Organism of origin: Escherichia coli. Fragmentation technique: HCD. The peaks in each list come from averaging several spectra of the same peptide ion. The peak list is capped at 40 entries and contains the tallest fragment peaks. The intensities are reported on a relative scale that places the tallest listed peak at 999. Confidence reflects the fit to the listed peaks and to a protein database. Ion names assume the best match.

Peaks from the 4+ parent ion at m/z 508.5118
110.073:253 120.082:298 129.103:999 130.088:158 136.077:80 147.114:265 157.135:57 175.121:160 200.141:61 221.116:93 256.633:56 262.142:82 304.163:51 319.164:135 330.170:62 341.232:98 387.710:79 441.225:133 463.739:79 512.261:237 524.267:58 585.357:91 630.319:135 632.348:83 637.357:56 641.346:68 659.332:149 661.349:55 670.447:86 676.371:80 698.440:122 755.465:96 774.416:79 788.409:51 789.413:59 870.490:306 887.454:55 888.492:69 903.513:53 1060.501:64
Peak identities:
175.121  y1
304.163  y2
441.225  y3
221.116  y3++
512.261  y4
256.633  y4++
659.332  y5
330.170  y5++
887.454  y7
200.141  b2
630.319  b11++
110.073  imm. H
120.082  imm. F
Interpretation: AKEQTDRTTLDLFAHER - very high, 99%
Modifications: none
Explained intensity: 33%
Bond coverage: 8 of 16
Protein match: Uncharacterized protein YbfE (ybfE, P0AAU7)
Residues whose order the peaks leave open: A1-K2, E3-L10